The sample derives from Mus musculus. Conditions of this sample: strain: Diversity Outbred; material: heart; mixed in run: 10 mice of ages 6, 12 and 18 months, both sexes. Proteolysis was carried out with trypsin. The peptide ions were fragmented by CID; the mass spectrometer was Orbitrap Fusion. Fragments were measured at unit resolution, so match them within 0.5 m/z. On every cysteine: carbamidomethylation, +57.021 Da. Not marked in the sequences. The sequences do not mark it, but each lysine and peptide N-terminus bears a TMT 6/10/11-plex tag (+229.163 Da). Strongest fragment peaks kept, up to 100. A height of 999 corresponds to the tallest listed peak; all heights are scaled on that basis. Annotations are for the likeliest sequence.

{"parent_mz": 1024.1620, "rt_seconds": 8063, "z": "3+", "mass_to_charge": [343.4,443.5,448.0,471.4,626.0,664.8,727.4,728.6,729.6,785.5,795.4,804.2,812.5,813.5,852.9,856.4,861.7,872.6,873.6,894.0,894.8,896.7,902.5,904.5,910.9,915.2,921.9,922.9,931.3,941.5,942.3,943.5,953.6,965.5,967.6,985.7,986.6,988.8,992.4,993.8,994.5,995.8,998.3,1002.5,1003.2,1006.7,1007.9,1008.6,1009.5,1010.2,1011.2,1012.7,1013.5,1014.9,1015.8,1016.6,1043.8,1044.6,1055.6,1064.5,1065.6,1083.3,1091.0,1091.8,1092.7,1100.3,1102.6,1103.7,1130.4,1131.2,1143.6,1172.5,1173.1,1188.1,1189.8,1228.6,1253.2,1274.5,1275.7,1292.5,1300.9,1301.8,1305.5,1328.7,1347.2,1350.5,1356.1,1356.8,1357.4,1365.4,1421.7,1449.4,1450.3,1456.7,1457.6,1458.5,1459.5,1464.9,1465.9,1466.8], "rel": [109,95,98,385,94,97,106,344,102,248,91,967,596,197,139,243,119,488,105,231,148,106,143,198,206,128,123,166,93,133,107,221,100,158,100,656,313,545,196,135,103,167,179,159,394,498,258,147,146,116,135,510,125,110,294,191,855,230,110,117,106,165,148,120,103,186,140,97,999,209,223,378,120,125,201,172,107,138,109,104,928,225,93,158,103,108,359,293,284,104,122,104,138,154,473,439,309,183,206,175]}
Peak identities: 1130.4 [y18^2+], 804.2 [y13^2+], 1300.9 [y21^2+], 1043.8 [b15^2+], 985.7 [y8], 812.5 [b5], 872.6 [y7], 471.4 [b2], 1172.5 [b18^2+], 728.6 [y5], 986.6 [y8 isotope], 785.5 [y6], 1143.6 [b17^2+], 943.5 [b6], 813.5 [b5 isotope], 1100.3 [b16^2+], 941.5 [y15^2+], 921.9 [b13^2+], 861.7 [y14^2+], 1064.5 [y17^2+], 343.4 [b1], 873.6 [y7 isotope], 729.6 [y5 isotope]
Putative peptide: IQPEDMFVCDINEQDISGPPASK with a sodium ion in place of a proton (+21.982 Da) (unlocalised)
P(correct): 90%
Protein match: Methylthioribulose-1-phosphate dehydratase (Apip, Q9WVQ5); Location: 67-89; Species: Mus musculus; Observed mass: 3069.464 Da